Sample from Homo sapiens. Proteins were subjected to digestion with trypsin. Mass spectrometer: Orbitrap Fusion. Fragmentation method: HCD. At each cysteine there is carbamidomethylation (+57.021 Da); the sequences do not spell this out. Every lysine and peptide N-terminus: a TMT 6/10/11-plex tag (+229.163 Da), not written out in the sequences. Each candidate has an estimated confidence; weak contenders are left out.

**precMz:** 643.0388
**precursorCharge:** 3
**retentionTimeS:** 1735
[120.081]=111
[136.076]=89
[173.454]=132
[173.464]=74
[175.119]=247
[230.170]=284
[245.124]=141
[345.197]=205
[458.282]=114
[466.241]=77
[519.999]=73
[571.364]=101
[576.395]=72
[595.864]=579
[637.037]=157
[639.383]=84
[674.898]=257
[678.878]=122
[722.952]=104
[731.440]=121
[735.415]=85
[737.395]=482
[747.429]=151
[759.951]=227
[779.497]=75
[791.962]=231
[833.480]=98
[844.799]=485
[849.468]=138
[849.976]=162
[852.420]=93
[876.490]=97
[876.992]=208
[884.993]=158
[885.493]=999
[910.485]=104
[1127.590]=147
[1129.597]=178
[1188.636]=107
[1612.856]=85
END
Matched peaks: 175.119 = y1+ | 466.241 = y4+ | 737.395 = y7+ | 852.420 = y8+ | 678.878 = y10++ | 735.415 = y11++ | 791.962 = y12++ | 345.197 = b1+ | 458.282 = b2+ | 571.364 = b3+ | 595.864 = b6++ | 639.383 = b7++ | 674.898 = b8++ | 731.440 = b9++ | 759.951 = b10++ | 833.480 = b11++ | 245.124 = y2-NH3+ | 637.037 = p-H2O+++ | 120.081 = imm F | 230.170 = cleaved tag
Suggested sequence: DLLFKDSAIGFSR
Confidence in the match: 0.99
Other candidates: n/a
Modified residues: only the fixed ones
Chemical formula: C83[13C]8H145N19[15N]2O24
Monoisotopic mass: 1926.0980 Da
Precursor mass error: -1.8 ppm
Matched intensity: 51%
Bond coverage: 11 of 12
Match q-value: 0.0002
Protein: Lactotransferrin (LTF, P02788)
Protein positions: 316-328
Taxon: Homo sapiens
Order not shown by the fragments: F4-K5